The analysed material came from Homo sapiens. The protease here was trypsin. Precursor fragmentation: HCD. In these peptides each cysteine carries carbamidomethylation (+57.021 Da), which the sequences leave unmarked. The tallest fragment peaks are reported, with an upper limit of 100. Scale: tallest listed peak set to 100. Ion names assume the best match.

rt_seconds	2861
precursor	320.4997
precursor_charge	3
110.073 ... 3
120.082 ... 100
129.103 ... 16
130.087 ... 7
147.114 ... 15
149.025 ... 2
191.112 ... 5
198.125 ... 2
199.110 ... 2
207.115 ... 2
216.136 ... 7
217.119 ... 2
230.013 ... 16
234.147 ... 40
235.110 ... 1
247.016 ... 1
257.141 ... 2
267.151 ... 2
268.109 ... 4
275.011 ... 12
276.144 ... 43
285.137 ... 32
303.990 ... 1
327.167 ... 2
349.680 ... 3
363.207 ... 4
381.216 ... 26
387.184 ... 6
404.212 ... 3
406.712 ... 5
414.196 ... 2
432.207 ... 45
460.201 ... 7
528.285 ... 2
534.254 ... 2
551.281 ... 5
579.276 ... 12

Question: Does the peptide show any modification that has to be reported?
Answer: No modification to report.

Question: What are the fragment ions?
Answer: 147.114 is y1 | 234.147 is y2 | 381.216 is y3 | 191.112 is y3(2+) | 528.285 is y4 | 406.712 is y6(2+) | 285.137 is b2 | 432.207 is b3 | 579.276 is b4 | 129.103 is y1-18 | 130.087 is y1-17 | 216.136 is y2-18 | 217.119 is y2-17 | 363.207 is y3-18 | 414.196 is b3-18 | 257.141 is a2 | 404.212 is a3 | 551.281 is a4 | 207.115 is internal FS-28 | 235.110 is internal FS | 110.073 is imm. H | 120.082 is imm. F

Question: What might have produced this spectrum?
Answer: FHFFFSK
Probability: 0.99

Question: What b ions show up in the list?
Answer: b2, b3 and b4.

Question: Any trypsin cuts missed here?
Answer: It has none.

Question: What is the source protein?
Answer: Transmembrane protein 39B (TMEM39B, Q9GZU3), residues 411 to 417.